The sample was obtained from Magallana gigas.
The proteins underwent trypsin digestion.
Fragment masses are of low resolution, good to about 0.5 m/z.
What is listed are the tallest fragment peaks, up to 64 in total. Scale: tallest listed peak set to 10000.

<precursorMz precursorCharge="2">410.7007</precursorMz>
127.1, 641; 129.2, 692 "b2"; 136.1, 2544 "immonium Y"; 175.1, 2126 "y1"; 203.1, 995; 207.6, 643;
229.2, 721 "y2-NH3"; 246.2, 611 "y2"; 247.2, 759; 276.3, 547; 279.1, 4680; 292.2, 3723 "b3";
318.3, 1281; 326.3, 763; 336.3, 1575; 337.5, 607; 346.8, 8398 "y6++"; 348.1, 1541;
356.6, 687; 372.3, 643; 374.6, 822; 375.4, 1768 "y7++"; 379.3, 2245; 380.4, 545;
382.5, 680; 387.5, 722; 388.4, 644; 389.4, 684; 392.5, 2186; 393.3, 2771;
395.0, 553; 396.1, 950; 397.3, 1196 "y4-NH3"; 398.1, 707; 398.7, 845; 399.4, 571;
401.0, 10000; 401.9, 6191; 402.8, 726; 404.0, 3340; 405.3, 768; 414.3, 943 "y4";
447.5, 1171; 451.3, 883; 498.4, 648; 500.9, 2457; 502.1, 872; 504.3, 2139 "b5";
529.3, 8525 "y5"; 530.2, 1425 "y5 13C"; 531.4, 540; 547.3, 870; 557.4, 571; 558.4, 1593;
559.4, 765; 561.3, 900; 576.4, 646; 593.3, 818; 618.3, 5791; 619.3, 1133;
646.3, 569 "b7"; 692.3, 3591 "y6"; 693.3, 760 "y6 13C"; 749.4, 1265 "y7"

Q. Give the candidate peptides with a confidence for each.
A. AGYDPAAR
Estimated confidence: confident
Could also be: n/a

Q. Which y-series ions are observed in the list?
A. y1, y2, y4, y5, y6 and y7.

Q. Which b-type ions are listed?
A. b2, b3, b5 and b7.

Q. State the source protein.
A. CARD domain-containing protein (A0A8W8LDB1), residues 803 to 810 (other genes whose proteins hold it: 2).